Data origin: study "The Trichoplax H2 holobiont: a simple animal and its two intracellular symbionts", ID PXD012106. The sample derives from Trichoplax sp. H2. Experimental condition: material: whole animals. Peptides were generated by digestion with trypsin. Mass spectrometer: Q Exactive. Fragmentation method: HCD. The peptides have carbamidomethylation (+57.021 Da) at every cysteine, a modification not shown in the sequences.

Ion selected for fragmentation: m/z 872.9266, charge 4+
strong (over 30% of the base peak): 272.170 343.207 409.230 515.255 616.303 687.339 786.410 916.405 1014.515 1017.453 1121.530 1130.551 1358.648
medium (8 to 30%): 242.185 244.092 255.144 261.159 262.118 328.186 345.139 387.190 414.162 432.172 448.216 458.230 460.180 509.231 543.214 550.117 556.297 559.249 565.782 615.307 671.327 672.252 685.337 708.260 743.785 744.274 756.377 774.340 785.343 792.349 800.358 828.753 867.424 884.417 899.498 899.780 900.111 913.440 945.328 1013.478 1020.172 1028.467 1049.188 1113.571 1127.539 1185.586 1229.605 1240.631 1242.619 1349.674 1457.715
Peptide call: TDQSFNVVDIKPANMEELVEVITCAEFHPR
Conf.: near certain
Modifications: only the fixed ones
Theoretical neutral mass: 3487.6752 Da
Mass error: +0.6 ppm
Intensity explained: 47%
Backbone bonds with an ion: 15 of 29
Protein: Serine/threonine-protein phosphatase 2A 55 kDa regulatory subunit B (TRIADDRAFT_50614, B3S3G1)
Order not shown by the fragments: T1-Q3, F5-V7, V8-I10, P12-L18, V21-I22, P29-R30
Ion assignments:
internal IK 242.185
internal DQ 244.092
y2-NH3+ 255.144
internal FN 262.118
y2+ 272.170
internal VDI 328.186
b3+ 345.139
y3+ 409.230
b4-H2O+ 414.162
b4+ 432.172
internal SFNV 448.216
y8++ 509.231
y4+ 556.297
y10++ 615.307
y5+ 685.337
y6+ 756.377
b7-H2O+ 774.340
b7+ 792.349
y23+++ 899.780
y23+++ isotope 900.111
y7+ 916.405
y8+ 1017.453
y19++ 1121.530
y20++ 1185.586
y10+ 1229.605
y11+ 1358.648
y12+ 1457.715